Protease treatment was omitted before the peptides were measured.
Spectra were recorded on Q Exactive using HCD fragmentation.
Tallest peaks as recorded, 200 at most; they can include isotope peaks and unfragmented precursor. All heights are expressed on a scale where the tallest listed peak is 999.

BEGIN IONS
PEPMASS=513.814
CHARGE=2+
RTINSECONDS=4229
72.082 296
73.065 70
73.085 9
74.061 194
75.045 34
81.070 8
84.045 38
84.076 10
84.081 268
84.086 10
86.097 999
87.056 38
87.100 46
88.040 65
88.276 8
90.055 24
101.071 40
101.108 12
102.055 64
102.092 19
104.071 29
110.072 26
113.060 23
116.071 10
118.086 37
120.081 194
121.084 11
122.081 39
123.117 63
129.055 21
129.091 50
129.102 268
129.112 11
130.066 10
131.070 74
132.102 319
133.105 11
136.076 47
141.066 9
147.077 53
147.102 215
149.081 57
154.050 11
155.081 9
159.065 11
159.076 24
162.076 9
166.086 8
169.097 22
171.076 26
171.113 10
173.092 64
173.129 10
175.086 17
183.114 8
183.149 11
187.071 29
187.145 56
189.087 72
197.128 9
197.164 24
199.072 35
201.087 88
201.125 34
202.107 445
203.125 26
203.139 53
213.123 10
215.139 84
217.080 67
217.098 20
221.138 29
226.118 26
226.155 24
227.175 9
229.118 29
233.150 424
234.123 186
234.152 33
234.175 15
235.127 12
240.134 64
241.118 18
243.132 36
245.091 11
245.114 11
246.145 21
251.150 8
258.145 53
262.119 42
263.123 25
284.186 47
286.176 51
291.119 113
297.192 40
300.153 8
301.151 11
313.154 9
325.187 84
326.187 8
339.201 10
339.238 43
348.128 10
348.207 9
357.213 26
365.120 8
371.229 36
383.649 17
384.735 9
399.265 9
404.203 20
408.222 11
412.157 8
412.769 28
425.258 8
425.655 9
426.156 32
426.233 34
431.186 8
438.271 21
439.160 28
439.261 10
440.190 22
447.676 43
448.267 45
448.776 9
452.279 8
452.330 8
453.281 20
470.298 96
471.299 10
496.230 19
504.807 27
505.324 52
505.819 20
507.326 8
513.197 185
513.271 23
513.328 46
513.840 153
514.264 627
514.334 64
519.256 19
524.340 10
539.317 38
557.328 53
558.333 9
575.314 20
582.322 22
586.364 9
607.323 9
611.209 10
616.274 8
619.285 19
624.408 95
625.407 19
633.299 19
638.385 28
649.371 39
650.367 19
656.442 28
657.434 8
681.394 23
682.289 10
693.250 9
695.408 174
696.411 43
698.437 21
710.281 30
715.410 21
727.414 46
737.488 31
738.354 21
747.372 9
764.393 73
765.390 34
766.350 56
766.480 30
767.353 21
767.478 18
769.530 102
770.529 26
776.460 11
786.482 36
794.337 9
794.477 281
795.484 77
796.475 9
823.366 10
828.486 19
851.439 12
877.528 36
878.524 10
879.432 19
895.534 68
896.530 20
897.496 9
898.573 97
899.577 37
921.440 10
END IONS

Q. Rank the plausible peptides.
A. KEVLPAGVTI
Confidence: 99%
Alternatives: nothing close

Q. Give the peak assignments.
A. 86.097 = imm L/I, 233.150 = y(2), 132.102 = y(1), 72.082 = imm V, 794.477 = b(8), 84.081 = imm K-NH3, 74.061 = imm T, 695.408 = b(7), 470.298 = b(4), 325.187 = internal PAGV, 215.139 = y(2)-H2O, 795.484 = b(8) M+1, 102.055 = imm E, 240.134 = b(2)-H2O, 557.328 = y(6), 258.145 = b(2), 87.100 = imm L/I M+1, 448.267 = b(9)++, 696.411 = b(7) M+1, 539.317 = y(6)-H2O, 84.045 = imm E-H2O, 371.229 = y(4)-H2O, 426.233 = internal PAGVT, 234.152 = y(2) M+1, 766.480 = a(8), 638.385 = b(6), 504.807 = p-H2O++, 226.118 = internal PAG, 357.213 = b(3), 241.118 = b(2)-NH3, 767.478 = a(8) M+1, 101.108 = a(1), 133.105 = y(1) M+1, 776.460 = b(8)-H2O, 339.201 = b(3)-H2O, 439.261 = b(9)-H2O++, 471.299 = b(4) M+1, 73.085 = imm V M+1, 348.207 = b(7)++, 558.333 = y(6) M+1, 326.187 = internal PAGV M+1

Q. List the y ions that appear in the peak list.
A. y1, y2 and y6.

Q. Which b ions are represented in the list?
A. b2, b3, b4, b6, b7, b8 and b9.